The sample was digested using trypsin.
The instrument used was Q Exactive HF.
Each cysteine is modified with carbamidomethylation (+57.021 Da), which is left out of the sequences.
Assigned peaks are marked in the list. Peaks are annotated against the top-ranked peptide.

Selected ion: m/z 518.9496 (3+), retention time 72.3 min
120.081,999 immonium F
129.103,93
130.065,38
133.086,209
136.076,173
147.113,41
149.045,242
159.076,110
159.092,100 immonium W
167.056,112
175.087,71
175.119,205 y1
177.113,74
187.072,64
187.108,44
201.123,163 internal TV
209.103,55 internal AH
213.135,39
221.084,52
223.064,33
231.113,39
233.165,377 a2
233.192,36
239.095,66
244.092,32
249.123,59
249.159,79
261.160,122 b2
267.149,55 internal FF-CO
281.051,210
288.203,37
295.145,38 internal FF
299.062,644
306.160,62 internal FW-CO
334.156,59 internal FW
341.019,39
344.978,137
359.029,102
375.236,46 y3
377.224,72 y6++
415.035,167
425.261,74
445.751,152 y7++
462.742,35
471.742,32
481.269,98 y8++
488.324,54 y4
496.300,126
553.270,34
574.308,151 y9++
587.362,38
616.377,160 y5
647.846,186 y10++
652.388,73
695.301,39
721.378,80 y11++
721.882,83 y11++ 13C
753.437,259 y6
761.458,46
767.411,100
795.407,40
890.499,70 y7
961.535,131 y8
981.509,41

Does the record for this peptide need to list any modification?
No.

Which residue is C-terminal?
Arginine, R.

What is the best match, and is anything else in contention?
LFFWAHHQLTVR
Probability: 0.99

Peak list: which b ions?
b2.

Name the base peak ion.
m/z 120.081 is assigned as immonium F, that is, the immonium ion of phenylalanine.

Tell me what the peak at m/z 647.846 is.
The peak at m/z 647.846 is y10++: the last 10 residues (FWAHHQLTVR), charge 2+.